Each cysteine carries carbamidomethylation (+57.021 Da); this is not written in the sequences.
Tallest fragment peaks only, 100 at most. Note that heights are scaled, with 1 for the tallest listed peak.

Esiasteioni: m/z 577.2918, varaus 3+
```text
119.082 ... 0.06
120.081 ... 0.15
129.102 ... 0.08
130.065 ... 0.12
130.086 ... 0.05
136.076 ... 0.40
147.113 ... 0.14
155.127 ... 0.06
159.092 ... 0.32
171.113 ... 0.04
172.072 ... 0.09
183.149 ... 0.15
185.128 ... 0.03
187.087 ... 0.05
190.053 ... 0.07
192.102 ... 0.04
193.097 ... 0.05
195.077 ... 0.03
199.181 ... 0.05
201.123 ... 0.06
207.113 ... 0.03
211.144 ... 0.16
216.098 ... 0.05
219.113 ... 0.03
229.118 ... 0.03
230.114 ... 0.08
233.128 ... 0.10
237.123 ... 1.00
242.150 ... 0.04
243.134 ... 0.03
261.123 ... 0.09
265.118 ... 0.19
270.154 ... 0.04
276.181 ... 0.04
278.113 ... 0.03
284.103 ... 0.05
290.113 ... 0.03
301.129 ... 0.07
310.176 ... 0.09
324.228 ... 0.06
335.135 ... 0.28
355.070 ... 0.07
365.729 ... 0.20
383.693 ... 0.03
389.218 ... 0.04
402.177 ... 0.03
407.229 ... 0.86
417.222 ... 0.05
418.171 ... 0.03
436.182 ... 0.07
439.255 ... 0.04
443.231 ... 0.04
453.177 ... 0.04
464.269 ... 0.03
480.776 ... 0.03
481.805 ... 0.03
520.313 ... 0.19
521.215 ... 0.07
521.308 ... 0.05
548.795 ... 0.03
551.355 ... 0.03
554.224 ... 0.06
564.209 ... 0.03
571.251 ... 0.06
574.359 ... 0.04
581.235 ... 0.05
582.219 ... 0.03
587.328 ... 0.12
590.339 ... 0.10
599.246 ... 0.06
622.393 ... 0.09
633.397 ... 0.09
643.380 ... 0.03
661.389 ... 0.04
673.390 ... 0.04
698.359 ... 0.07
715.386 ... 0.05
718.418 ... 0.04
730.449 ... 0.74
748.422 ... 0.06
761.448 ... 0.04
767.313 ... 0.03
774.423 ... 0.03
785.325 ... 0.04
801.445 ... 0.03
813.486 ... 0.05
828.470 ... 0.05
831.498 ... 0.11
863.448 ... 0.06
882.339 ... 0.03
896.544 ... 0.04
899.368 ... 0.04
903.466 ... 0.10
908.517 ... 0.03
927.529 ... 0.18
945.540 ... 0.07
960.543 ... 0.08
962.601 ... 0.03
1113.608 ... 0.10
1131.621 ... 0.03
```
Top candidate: TYNGYWNTPLLPYK [high]
Mods: none
Elemental formula: C84H116N18O22
Theoretical neutral mass: 1728.8512 Da
Error: +1.4 ppm
Organism: Homo sapiens
Annotated peaks: {"y1-H2O": 129.102, "y1-NH3": 130.086, "Y immonium": 136.076, "y1": 147.113, "W immonium": 159.092, "int(NG)": 172.072, "int(PL-CO)": 183.149, "int(PL)": 211.144, "int(NT)": 216.098, "int(PY-CO)": 233.128, "a2": 237.123, "int(PY)": 261.123, "b2": 265.118, "int(YN)": 278.113, "int(WN)": 301.129, "y2": 310.176, "int(PLL)": 324.228, "int(YNG)": 335.135, "y6++": 365.729, "y3-H2O": 389.218, "int(WNT)": 402.177, "y3": 407.229, "b4-H2O": 418.171, "b4": 436.182, "y8-H2O++": 464.269, "y4": 520.313, "int(NGYW)": 521.215, "a5": 571.251, "b5-H2O": 581.235, "b5-NH3": 582.219, "b5": 599.246, "y5": 633.397, "y6": 730.449, "b6-H2O": 767.313, "b6": 785.325, "y7-H2O": 813.486, "y7": 831.498, "b7-NH3": 882.339, "b7": 899.368, "y8-H2O": 927.529, "y8": 945.540, "y9-H2O": 1113.608, "y9": 1131.621}

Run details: Species sampled: Homo sapiens. The sample: strain: A549; material: cells; treatment: TNF-alpha; extract: diGly ubiquitin remnant enrichment, SCX fractionation; method: SILAC labelling; fraction: 2. Cleaved with trypsin. The method of fragmentation was HCD.